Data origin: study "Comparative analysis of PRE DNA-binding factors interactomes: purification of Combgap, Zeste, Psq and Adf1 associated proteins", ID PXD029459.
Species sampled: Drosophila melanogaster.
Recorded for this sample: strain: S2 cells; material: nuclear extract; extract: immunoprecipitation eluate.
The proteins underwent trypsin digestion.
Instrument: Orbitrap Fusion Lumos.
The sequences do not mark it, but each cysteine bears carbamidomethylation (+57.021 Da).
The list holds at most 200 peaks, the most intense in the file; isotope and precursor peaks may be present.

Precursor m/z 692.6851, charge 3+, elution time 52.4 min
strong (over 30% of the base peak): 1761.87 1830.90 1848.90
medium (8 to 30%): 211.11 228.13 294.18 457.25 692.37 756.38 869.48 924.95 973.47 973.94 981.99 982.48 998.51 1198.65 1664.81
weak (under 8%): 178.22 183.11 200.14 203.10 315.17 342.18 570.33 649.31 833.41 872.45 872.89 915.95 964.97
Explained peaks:
m/z 294.18: y2
m/z 457.25: y3
m/z 570.33: y4
m/z 756.38: y6
m/z 869.48: y7
m/z 998.51: y8
m/z 1198.65: y10
m/z 1664.81: y14
m/z 1761.87: y15
m/z 1848.90: y16
m/z 924.95: y16(2+)
m/z 981.99: y17(2+)
m/z 228.13: b2
m/z 315.17: b3
m/z 872.45: y15-H2O(2+)
m/z 1830.90: y16-H2O
m/z 915.95: y16-H2O(2+)
m/z 973.47: y17-NH3(2+)
m/z 211.11: b2-NH3
m/z 200.14: a2
Interpretation: INSPNNTHSIELGEIYFK
Probability correct: 0.99
Modified residues: none | Elemental formula: C93H142N24O30 | Monoisotopic mass: 2075.0324 Da | Precursor error: +0.5 ppm | Matched intensity: 81% | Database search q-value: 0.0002 | From protein: LD07294p (Tap42, Q9VJZ5) | Protein positions: 94-111 | Taxon: Drosophila melanogaster | Precursor neutral mass: 2075.033 Da | Residues whose order the peaks leave open: N5-H8, S9-I10, G13-E14, F17-K18